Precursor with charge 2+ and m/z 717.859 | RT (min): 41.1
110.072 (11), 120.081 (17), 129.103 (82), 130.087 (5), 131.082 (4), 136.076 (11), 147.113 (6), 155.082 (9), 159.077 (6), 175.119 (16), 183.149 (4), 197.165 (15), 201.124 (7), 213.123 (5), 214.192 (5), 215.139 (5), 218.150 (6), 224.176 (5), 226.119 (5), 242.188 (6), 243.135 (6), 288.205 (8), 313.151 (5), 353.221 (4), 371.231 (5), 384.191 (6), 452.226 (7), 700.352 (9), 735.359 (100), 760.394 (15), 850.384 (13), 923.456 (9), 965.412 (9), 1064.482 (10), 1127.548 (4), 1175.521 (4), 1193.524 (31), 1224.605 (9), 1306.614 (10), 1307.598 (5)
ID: KLEVDDPWGYGR 0.50; KIEVDDPWGYGR 0.50
Ion assignments for the leading candidate:
110.072 11 n/a
120.081 17 n/a
129.103 82 n/a
130.087 5 n/a
131.082 4 n/a
136.076 11 imm(Y)
147.113 6 n/a
155.082 9 n/a
159.077 6 n/a
175.119 16 y1
183.149 4 n/a
197.165 15 n/a
201.124 7 n/a
213.123 5 n/a
214.192 5 a2
215.139 5 int LE-CO
218.150 6 n/a
224.176 5 b2-H2O
226.119 5 n/a
242.188 6 b2
243.135 6 int LE
288.205 8 n/a
313.151 5 n/a
353.221 4 b3-H2O
371.231 5 b3
384.191 6 n/a
452.226 7 y4
700.352 9 b6
735.359 100 y6
760.394 15 n/a
850.384 13 y7
923.456 9 n/a
965.412 9 y8
1064.482 10 y9
1127.548 4 n/a
1175.521 4 y10-H2O
1193.524 31 y10
1224.605 9 n/a
1306.614 10 y11
1307.598 5 n/a

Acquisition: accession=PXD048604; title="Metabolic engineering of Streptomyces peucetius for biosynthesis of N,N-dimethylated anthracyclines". Sample origin: Streptomyces peucetius subsp. caesius. Digestion: trypsin. Measured on Q Exactive HF (HCD).